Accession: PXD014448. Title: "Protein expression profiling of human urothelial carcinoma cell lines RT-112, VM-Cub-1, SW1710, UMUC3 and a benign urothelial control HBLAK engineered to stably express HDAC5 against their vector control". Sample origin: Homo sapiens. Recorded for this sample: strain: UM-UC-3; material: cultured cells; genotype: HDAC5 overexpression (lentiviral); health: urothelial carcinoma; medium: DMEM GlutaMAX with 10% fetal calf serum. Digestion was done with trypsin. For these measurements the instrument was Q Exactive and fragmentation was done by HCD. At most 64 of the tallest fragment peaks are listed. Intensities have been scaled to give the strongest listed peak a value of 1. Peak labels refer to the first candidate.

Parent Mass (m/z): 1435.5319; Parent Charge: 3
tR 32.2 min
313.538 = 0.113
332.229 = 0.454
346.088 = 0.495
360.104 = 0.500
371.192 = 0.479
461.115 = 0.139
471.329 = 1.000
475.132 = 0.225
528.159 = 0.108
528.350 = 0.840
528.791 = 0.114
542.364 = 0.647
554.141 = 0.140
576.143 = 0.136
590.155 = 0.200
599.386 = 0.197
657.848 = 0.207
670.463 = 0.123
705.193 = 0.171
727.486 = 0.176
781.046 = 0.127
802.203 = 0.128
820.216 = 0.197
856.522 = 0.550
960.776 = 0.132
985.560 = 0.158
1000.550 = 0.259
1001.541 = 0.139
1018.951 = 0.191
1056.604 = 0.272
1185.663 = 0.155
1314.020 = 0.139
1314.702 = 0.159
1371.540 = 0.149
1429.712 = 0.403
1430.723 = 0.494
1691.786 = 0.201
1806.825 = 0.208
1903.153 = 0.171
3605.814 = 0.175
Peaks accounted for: none made
Best hit: no reliable match
Precursor neutral mass: 4303.574 Da